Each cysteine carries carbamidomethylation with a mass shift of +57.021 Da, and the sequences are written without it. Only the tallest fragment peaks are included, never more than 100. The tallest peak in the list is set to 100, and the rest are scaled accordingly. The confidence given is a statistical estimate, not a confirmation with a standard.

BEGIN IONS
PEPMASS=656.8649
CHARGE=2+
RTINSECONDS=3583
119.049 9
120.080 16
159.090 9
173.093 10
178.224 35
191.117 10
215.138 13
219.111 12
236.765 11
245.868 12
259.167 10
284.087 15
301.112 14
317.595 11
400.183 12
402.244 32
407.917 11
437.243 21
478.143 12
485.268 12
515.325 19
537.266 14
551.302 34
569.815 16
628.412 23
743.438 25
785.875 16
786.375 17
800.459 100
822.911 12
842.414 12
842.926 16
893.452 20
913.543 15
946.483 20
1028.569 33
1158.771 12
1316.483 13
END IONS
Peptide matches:
* VGQDLGDLLGLGR	99%
Formula: C56H97N17O19 | Mass error: +0.4 ppm | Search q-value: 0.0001 | Measured neutral mass: 1311.715 Da
Ions assigned:
- y4, 402.24
- y5, 515.33
- y6, 628.41
- y7, 743.44
- y8, 800.46
- y9, 913.54
- y10, 1028.57
- b4, 400.18
- y11-H2O^2, 569.82
- internal GQD, 301.11

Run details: Sample source (organism): Mycolicibacterium smegmatis. Sample details: material: cells; genotype: ApeB-FLAG; treatment: anhydrotetracycline induction; dose: 10 ng/mL anhydrotetracycline; time: stationary phase (24 h); medium: Middlebrook 7H9 with 0.2% glycerol and 0.05% Tween 80; extract: anti-FLAG immunoprecipitation eluate. The digesting enzyme was trypsin. Tandem mass spectra were obtained on Orbitrap Fusion Lumos by means of HCD fragmentation.